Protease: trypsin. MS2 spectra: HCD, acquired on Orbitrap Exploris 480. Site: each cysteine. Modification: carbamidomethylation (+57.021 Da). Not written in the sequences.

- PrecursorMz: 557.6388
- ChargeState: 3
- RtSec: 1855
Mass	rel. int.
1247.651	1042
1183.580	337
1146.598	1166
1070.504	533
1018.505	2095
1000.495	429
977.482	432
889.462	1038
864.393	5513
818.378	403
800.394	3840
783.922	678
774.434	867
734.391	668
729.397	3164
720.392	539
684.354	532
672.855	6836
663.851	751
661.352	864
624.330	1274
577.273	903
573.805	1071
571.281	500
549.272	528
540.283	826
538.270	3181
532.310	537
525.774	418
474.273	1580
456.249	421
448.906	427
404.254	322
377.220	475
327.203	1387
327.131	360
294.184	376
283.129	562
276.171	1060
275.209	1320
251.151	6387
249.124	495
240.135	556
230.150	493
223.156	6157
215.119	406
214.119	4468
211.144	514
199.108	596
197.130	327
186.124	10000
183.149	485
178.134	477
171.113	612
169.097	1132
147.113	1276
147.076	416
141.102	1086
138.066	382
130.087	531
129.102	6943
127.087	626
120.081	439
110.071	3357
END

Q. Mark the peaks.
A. y1 +K 147.113 | y2 +K 275.209 | y3 +E 404.254 | y4 +Q 532.310 | y5 +E 661.352 | y6 +I 774.434 | y7 +D 889.462 | y8 +E 1018.505 | y9 +K 1146.598 | y9 2+ 573.805 | y10 +T 1247.651 | y10 2+ 624.330 | y11 2+ +P 672.855 | y11 3+ 448.906 | y12 2+ +L 729.397 | b2 +NV 214.119 | b3 +L 327.203 | y1-H2O 129.102 | y1-NH3 130.087 | y8-H2O 1000.495 | y11-H2O 2+ 663.851 | y12-H2O 2+ 720.392 | a2 186.124 | int. PT-CO 171.113 | int. LP-CO 183.149 | int. PT 199.108 | int. LP 211.144 | int. TK 230.150 | int. PTKE 456.249 | int. PTKEDI 684.354

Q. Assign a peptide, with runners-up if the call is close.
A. NVLPTKEDIEQEKK (99%)
Likely co-fragmented peptide: HLPNDPM[+15.9949]FK, 2+, precursor 557.77. Ions: b2 251.151 | y2 294.184 | y4 538.270 | b5 577.273 | y7 864.393 | y8 977.482